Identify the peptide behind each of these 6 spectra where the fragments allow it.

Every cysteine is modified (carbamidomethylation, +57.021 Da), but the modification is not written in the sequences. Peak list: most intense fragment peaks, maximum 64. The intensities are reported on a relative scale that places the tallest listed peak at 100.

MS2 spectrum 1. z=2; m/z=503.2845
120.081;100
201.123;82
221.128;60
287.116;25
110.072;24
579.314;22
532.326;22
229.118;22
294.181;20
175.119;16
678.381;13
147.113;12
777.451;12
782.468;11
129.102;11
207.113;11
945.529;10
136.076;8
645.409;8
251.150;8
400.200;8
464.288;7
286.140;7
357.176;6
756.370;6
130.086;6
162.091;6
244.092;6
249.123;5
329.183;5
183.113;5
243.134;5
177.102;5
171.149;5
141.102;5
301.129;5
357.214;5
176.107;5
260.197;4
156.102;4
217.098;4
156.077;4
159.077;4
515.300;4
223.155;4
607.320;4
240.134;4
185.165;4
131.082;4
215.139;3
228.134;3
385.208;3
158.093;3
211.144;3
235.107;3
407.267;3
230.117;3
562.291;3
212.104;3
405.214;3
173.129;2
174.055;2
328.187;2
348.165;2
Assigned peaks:
120.081 immonium F
201.123 a2
579.314 y5
229.118 b2
294.181 y2
678.381 y6
147.113 y1
777.451 y7
129.102 y1-H2O
464.288 y4
286.140 internal-N[Deamidated]GI
130.086 y1-NH3
385.208 internal-VN[Deamidated]GI
407.267 y3
562.291 y5-NH3
328.187 b3
Plausible peptides: {"DIVVN[Deamidated]GIFK": "99%"}
PTMs: deamidation on N5; Formula: C47H76N10O14; Mass error: +0.2 ppm; Cleavages seen: 7 of 8

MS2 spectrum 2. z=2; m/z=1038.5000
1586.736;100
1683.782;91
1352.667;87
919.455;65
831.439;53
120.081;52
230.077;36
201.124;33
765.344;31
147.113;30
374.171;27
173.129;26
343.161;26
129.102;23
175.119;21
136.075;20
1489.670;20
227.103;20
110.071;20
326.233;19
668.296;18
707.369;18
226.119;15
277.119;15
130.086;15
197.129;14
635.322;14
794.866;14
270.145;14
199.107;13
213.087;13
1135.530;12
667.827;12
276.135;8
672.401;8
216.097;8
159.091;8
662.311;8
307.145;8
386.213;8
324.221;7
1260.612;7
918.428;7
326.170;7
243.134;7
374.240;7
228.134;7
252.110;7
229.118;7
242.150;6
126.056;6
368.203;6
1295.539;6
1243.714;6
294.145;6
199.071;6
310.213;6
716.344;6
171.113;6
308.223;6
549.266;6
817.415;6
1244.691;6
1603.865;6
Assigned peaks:
230.077 b2
147.113 y1
343.161 b3
129.102 y1-H2O
130.086 y1-NH3
159.091 immonium W
662.311 y6
1260.612 y11
Plausible peptides: {"DNLWSSILEEVQN[Deamidated]QGNTK": "20%", "DNLWSSILEEVQNQGN[Deamidated]TK": "5%"}
These differ only in where the modification sits.

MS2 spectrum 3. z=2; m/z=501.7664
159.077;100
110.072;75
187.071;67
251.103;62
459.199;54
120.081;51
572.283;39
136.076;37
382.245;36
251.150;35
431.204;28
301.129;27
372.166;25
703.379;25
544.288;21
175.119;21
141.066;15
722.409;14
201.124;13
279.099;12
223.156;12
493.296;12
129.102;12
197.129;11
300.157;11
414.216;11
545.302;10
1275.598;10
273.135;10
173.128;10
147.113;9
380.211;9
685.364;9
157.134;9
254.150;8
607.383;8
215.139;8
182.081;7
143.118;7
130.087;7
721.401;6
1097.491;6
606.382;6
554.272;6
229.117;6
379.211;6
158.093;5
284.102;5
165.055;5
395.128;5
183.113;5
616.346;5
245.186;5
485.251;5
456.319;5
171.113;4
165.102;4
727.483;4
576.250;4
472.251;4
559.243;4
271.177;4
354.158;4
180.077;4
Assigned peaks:
159.077 a2
110.072 immonium H
187.071 b2
459.199 internal-SAYH
136.076 immonium Y
382.245 y3
372.166 internal-AYH
703.379 y6
300.157 b3
414.216 internal-YHL
685.364 y6-H2O
616.346 y5
245.186 y2
485.251 internal-AYHL
Plausible peptides: {"DALSAYHLL": "99%"}
PTMs: none; Formula: C46H71N11O14; Mass error: +0.1 ppm; Cleavages seen: 5 of 8

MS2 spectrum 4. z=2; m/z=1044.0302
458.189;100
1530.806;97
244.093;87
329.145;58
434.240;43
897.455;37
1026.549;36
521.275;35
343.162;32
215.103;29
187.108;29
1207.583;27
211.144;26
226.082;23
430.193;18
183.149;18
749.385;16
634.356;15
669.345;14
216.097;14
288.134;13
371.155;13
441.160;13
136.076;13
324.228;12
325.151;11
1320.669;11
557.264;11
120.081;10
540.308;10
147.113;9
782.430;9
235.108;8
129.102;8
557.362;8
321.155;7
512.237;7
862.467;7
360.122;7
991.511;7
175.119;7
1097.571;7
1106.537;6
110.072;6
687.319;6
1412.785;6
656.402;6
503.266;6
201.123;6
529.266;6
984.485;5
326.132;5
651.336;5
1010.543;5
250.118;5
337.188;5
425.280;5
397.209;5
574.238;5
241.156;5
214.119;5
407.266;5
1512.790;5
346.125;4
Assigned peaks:
458.189 b4
1530.806 y13
244.093 internal-NE
329.145 b3
434.240 y3
521.275 y4
343.162 internal-VNE
215.103 b2
187.108 a2
1207.583 y10
211.144 internal-PL
226.082 internal-NE-H2O
430.193 a4
183.149 internal-PL-CO
749.385 y6
634.356 y5
669.345 internal-PLITDE
216.097 internal-NE-CO
288.134 internal-PW[Trp->Kynurenin]
441.160 b4-NH3
324.228 internal-PLI
325.151 internal-VNE-H2O
1320.669 y11
147.113 y1
129.102 y1-H2O
862.467 y7
991.511 y8
1106.537 y9
503.266 y4-H2O
201.123 internal-IS
337.188 y2
214.119 internal-VN
1512.790 y13-H2O
346.125 internal-TDE
Plausible peptides: {"DVNEVPLITDEIDISPW[Trp->Kynurenin]K": "90%"}
PTMs: oxidation to kynurenine on W17; Formula: C93H147N21O33; Mass error: -0.6 ppm; Cleavages seen: 15 of 17

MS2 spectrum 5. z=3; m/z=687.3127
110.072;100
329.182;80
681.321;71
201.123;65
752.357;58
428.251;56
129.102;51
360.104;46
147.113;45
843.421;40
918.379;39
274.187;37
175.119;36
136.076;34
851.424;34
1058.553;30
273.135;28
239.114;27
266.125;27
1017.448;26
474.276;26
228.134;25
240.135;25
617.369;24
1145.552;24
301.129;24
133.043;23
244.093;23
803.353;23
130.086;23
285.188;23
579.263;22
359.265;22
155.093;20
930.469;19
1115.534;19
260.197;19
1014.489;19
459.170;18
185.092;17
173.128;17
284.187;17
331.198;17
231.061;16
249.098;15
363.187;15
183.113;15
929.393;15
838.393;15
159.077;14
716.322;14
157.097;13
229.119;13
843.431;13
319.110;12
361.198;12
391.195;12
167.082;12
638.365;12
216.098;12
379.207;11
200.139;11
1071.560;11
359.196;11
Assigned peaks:
110.072 immonium H
129.102 y1-H2O
147.113 y1
918.379 y8
266.125 b2
1017.448 y9
133.043 immonium C(cam)
803.353 y7
130.086 y1-NH3
579.263 y5
249.098 b2-NH3
363.187 y3
929.393 b8
716.322 y6
319.110 internal-TGC
361.198 b3-H2O
379.207 b3
Plausible peptides: {"HQLMTTGCLVDSHSESEK via the M+1 peak": "99%"}
PTMs: only the fixed ones; Formula: C83H135N25O32S2; Cleavages seen: 10 of 17

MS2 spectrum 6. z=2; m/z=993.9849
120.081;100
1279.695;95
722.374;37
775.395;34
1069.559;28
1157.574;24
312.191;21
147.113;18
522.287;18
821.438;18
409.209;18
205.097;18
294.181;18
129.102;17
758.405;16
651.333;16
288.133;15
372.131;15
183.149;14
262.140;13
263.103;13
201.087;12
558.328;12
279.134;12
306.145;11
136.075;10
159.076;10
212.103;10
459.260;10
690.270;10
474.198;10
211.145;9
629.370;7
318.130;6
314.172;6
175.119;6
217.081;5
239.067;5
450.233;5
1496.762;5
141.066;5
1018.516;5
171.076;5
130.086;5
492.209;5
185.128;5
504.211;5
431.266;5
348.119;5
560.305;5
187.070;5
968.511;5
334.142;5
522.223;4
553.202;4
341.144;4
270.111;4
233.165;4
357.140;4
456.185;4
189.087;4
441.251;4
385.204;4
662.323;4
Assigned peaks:
120.081 immonium F
1279.695 y11
722.374 y6
775.395 y13-NH3 2+
1069.559 y9
312.191 internal-TPL
147.113 y1
522.287 y4
821.438 y7
409.209 y3
205.097 internal-FG
294.181 internal-TPL-H2O
129.102 y1-H2O
651.333 y5
288.133 internal-TW
183.149 internal-PL-CO
262.140 y2
263.103 b2
201.087 internal-AE
558.328 internal-PLTFV
306.145 internal-FGT
159.076 internal-GT
459.260 internal-PLTF
211.145 internal-PL
629.370 internal-PLTFVA
314.172 internal-AEL
141.066 internal-GT-H2O
130.086 y1-NH3
968.511 y8
Plausible peptides: {"DFGTWTPLTFVAELFDK": "85%", "DFGTTWPLTFVAELFDK": "5%"}
The peaks leave doubt about the order of one residue pair.
PTMs: none; Formula: C96H135N19O27; Mass error: -11.2 ppm; Cleavages seen: 11 of 16

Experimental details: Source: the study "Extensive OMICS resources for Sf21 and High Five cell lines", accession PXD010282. Organisms in this study: Spodoptera frugiperda and Trichoplusia ni. The peptides result from digestion with trypsin. The software merged each recognised isotope cluster into one peak at charge 1.